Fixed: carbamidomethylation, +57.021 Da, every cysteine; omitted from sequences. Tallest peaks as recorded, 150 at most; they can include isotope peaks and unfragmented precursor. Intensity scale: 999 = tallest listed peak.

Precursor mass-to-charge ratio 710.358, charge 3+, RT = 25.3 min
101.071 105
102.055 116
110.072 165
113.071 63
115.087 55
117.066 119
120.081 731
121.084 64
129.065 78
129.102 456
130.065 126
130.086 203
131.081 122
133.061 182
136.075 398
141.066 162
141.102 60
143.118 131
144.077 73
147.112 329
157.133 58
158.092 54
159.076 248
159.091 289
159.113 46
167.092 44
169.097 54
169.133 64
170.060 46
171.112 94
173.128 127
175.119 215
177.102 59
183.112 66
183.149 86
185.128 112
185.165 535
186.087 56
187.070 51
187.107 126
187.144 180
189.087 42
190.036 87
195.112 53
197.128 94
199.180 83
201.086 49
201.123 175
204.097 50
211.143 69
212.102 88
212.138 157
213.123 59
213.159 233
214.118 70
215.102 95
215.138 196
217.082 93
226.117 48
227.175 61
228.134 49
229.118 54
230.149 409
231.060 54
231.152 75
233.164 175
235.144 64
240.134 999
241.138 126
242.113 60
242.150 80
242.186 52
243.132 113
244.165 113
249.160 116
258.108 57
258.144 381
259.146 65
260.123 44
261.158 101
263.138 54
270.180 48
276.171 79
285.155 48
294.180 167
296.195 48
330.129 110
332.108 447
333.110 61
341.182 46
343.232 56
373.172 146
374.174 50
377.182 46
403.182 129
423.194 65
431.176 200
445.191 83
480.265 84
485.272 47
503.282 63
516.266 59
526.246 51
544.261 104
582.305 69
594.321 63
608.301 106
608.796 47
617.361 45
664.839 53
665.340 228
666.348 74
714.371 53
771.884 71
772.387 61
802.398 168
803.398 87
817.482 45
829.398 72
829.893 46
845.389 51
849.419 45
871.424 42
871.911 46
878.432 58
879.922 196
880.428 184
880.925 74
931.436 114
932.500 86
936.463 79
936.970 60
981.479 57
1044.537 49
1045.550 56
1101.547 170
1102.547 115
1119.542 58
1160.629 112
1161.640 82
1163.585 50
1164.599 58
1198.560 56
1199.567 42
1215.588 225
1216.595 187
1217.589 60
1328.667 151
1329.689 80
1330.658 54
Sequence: GTVITDDVLNGLEHGQWFK (confidence 0.99)
Modified residues: none; Theoretical neutral mass: 2128.0589 Da; Matched intensity: 66%; Backbone bonds with an ion: 15 of 18; Measured neutral mass: 2128.052 Da
Peak labels: 101.071 is immonium Q | 102.055 is immonium E | 110.072 is immonium H | 120.081 is immonium F | 121.084 is immonium F+i | 129.102 is y1-H2O | 130.086 is y1-NH3 | 131.081 is a2 | 141.066 is b2-H2O | 143.118 is GL-CO internal | 147.112 is y1 | 158.092 is GQ-CO internal | 159.076 is b2 | 159.091 is immonium W | 171.112 is GL internal | 173.128 is TV-CO internal | 183.112 is TV-H2O internal | 185.165 is VI-CO internal | 186.087 is GQ internal | 187.107 is DV-CO internal | 187.144 is IT-CO internal | 189.087 is TD-CO internal | 197.128 is IT-H2O internal | 201.123 is TV internal | 213.159 is VI internal | 215.102 is DV internal | 215.138 is IT internal | 217.082 is TD internal | 228.134 is LN internal | 230.149 is a3 | 231.060 is DD internal | 231.152 is a3+i | 240.134 is b3-H2O | 241.138 is b3-H2O+i | 243.132 is LE internal | 258.144 is b3 | 259.146 is b3+i | 276.171 is y2-H2O | 285.155 is LNG internal | 294.180 is y2 | 330.129 is DDV internal | 332.108 is TDD internal | 333.110 is TDD internal+i | 431.176 is TDDV internal | 445.191 is ITDD internal | 480.265 is y3 | 608.301 is y10²⁺ | 664.839 is y11²⁺ | 665.340 is y5 | 666.348 is y5+i | 714.371 is y12²⁺ | 771.884 is y13²⁺ | 772.387 is y13²⁺+i | 802.398 is y6 | 803.398 is y6+i | 829.398 is y14²⁺ | 829.893 is y14²⁺+i | 879.922 is y15²⁺ | 880.428 is y15²⁺+i | 880.925 is y15²⁺+2i | 931.436 is y7 | 936.463 is y16²⁺ | 936.970 is y16²⁺+i | 1101.547 is y9 | 1102.547 is y9+i | 1198.560 is y10-NH3 | 1199.567 is y10-NH3+i | 1215.588 is y10 | 1216.595 is y10+i | 1217.589 is y10+2i | 1328.667 is y11

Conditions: The proteins underwent trypsin digestion. Spectra were acquired by HCD fragmentation; the instrument was Q Exactive HF.